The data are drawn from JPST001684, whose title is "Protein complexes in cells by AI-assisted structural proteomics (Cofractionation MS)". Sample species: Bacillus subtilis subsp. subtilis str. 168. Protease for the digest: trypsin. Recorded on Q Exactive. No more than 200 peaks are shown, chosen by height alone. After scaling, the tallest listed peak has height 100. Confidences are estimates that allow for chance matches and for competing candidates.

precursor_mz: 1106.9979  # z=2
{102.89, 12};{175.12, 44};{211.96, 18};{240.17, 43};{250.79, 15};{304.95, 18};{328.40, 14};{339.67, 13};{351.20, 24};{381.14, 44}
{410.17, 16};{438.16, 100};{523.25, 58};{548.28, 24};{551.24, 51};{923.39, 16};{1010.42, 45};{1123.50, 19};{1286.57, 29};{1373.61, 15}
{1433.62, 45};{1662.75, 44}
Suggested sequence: [Gln->pyro-Glu]-QGDPGITQFYLSMEDELMR
Confidence in the match: very strong
Formula: C96H145N23O33S2
Monoisotopic mass: 2211.9817 Da
Mass error: -0.2 ppm
Intensity explained: 76%
Cleavages seen: 10 of 18
Protein match: Protein translocase subunit SecA (secA, P28366)
Precursor neutral mass: 2211.981 Da
Matched peaks: 438.16 = b5, 523.25 = a6, 551.24 = b6, 1433.62 = y11, 1010.42 = y8, 381.14 = b4, 175.12 = y1, 1662.75 = y13, 1286.57 = y10, 548.28 = y4, 1123.50 = y9, 923.39 = y7, 410.17 = a5